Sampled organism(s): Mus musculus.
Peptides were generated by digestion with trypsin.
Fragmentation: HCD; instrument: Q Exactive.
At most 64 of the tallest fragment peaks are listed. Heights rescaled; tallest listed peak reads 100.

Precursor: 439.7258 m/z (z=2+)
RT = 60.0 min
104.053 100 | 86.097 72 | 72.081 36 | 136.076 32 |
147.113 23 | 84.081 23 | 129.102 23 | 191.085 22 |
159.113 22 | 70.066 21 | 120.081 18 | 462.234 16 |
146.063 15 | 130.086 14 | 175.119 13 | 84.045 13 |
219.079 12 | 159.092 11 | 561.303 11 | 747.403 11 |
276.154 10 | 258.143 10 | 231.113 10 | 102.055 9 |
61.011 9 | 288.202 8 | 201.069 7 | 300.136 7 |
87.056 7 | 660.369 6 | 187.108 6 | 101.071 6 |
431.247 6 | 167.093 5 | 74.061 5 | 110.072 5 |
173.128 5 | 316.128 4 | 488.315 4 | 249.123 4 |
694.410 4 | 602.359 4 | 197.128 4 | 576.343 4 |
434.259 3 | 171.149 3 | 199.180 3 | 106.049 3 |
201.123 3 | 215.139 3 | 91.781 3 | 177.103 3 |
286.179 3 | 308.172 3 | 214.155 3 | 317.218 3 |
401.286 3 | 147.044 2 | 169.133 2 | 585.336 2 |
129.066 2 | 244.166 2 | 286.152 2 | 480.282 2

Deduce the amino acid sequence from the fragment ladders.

Precursor m/z 439.7258, charge 2+, neutral mass 877.437 Da.

From the C-terminus, the y series, with water plus one proton (19.018) as its origin:
y1 147.113: +128.095 = K
y2 276.154: +129.041 = E
y3 462.234: +186.080 = W
y4 561.303: +99.069 = V
y5 660.369: +99.066 = V
y6 747.403: +87.034 = S
Between the last y ion and the whole peptide (MH+): 131.04 = M

Matched to MSVVWEK, 877.437 Da calc.

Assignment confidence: 99%
Annotation: 72.081 immonium V, 84.045 immonium E-H2O, 84.081 immonium K-NH3, 102.055 immonium E, 104.053 immonium M, 129.102 y1-H2O, 130.086 y1-NH3, 147.113 y1, 159.092 immonium W, 159.113 SV-CO internal, 187.108 SV internal, 191.085 a2, 201.069 b2-H2O, 219.079 b2, 258.143 y2-H2O, 276.154 y2, 286.152 VW internal, 300.136 b3-H2O, 316.128 WE internal, 462.234 y3, 561.303 y4, 660.369 y5, 747.403 y6